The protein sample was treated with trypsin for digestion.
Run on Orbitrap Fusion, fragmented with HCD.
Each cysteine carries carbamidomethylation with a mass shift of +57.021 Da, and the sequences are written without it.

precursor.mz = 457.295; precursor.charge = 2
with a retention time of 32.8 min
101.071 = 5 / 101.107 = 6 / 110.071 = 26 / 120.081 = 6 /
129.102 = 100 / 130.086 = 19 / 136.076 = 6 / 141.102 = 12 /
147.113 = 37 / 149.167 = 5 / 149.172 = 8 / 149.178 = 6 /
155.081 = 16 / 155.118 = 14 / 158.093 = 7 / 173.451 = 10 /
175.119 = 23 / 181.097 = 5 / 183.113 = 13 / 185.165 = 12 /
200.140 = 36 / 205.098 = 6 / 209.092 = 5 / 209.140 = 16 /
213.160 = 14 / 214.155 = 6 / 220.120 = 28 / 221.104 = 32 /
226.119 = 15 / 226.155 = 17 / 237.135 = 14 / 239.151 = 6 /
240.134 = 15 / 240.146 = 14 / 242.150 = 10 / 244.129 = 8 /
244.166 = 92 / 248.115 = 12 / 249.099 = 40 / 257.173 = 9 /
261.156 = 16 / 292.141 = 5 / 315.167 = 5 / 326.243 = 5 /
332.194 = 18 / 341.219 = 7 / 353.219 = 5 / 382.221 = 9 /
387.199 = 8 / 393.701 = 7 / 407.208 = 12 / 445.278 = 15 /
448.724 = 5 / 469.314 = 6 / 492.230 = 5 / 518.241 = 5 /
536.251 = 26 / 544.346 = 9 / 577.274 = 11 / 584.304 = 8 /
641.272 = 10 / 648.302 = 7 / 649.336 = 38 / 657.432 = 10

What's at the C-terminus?
Lysine, symbol K.

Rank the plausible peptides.
KQIVIANK
Confidence: confident

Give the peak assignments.
y1-H2O 129.102
y1 147.113
y1-NH3 130.086
y3 332.194
b4-H2O 2+ 226.155
y2 261.156
b2-NH3 240.134
y4 445.278
y6 657.432
y5 544.346
y2-NH3 244.129
b2-H2O 239.151
b4 469.314
a1 101.107
Q immonium 101.071
b3-NH3 353.219
y3-NH3 315.167

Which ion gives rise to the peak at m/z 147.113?
You are looking at y1 at m/z 147.113, which corresponds to the last residue (K), charge 1+.

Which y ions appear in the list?
y1, y2, y3, y4, y5 and y6.

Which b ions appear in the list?
b4.

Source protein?
GTPase Obg (obg, Q8RHS8), residues 276 to 283.